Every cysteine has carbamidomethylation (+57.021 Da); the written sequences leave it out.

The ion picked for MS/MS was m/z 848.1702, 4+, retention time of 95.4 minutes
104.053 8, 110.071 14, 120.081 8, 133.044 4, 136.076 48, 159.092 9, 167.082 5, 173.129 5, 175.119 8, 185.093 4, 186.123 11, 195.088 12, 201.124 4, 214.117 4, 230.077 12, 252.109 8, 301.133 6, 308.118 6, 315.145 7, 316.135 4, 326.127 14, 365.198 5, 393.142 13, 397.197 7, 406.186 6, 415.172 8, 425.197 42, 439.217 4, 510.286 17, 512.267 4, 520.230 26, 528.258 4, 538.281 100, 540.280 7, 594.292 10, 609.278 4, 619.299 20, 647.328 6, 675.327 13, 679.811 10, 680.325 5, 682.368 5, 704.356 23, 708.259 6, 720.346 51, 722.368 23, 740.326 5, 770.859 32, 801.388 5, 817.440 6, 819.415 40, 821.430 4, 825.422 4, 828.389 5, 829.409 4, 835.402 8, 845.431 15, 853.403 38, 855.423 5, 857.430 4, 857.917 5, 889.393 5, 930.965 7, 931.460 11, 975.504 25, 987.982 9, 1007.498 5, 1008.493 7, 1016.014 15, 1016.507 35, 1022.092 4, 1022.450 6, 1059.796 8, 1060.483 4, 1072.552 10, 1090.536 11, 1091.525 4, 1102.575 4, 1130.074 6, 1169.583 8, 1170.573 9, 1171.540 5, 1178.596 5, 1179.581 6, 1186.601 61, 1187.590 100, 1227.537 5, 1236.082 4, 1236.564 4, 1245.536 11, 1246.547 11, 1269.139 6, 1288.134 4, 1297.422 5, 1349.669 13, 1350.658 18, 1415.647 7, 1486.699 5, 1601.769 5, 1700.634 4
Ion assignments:
imm. M: 104.05
imm. H: 110.07
imm. F: 120.08
imm. C(cam): 133.04
imm. Y: 136.08
internal-PS-H2O: 167.08
internal-VT-CO: 173.13
y1: 175.12
internal-PS: 185.09
internal-VN-CO: 186.12
b2: 195.09
internal-VT: 201.12
internal-VN: 214.12
internal-N[Deamidated]N: 230.08
y4-NH3++: 252.11
b3-H2O: 308.12
internal-PSM: 316.14
b3: 326.13
internal-YN[Deamidated]N: 393.14
y3: 406.19
internal-NHY: 415.17
b4: 425.20
a5: 510.29
y4: 520.23
internal-INHY: 528.26
b5: 538.28
y11++: 594.29
y5: 619.30
b12++: 679.81
b7-H2O: 704.36
y6: 720.35
b7: 722.37
y14++: 801.39
y7: 819.42
b15-H2O++: 829.41
b8-H2O: 835.40
b8: 853.40
y15++: 857.92
y16++: 931.46
y9: 975.50
y17++: 987.98
y18-H2O++: 1007.50
y18++: 1016.51
y10: 1090.54
y20++: 1130.07
y11-H2O: 1169.58
y11-NH3: 1170.57
y21-H2O++: 1178.60
y11: 1187.59
b11-H2O: 1227.54
b22++: 1236.56
b11: 1245.54
b11 isotope: 1246.55
y22++: 1269.14
y12: 1350.66
b13: 1415.65
y14: 1601.77
Sequence: HGMVIPSMYN[Deamidated]NLGLFINHYPN[Deamidated]GVVTVNCAR - fair, 70% or HGMVIPSMYNNLGLFINHYPN[Deamidated]GVVTVNCAR at M+1 - speculative, 10% or HGMVIPSMYNN[Deamidated]LGLFINHYPN[Deamidated]GVVTVNCAR - speculative, 5%
Measured neutral mass: 3388.652 Da

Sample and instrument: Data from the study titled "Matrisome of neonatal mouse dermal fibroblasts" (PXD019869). The sample comes from Mus musculus. Experimental condition: material: extracellular matrix deposited by neonatal dermal fibroblasts; genotype: wild type; extract: decellularized matrix, urea solubilized, deglycosylated, Lys-C/trypsin digest. Proteins were subjected to digestion with trypsin. Acquired on LTQ Orbitrap Velos.